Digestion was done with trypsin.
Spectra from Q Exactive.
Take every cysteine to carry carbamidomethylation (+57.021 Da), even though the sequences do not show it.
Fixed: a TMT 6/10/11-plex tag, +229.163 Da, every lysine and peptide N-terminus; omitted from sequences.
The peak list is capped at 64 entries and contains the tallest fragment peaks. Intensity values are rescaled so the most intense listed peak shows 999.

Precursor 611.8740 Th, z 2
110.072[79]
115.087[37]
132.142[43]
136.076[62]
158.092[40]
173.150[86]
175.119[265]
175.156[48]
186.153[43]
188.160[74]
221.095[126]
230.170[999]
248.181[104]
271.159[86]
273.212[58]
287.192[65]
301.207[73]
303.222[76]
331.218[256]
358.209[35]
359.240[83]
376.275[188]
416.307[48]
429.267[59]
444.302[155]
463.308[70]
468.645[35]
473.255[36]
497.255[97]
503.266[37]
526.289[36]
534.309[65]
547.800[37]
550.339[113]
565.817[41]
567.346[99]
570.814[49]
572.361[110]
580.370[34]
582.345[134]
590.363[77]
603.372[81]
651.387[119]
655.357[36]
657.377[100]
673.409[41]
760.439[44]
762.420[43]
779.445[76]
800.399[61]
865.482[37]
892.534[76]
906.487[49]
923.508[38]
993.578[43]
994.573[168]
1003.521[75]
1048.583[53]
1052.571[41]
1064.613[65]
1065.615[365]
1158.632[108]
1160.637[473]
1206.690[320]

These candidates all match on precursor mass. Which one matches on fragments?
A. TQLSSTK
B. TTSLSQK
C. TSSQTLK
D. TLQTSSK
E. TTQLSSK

D, namely TLQTSSK. How many b and y ions does each candidate match? 5 for A, 3 for B, 3 for C, 11 for D and 7 for E.

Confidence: 99%
Fragment matches: 376.275 y1 | 463.308 y2 | 550.339 y3 | 651.387 y4 | 779.445 y5 | 892.534 y6 | 331.218 b1 | 444.302 b2 | 572.361 b3 | 673.409 b4 | 760.439 b5 | 762.420 y5-NH3 | 303.222 a1 | 416.307 a2 | 230.170 tag ion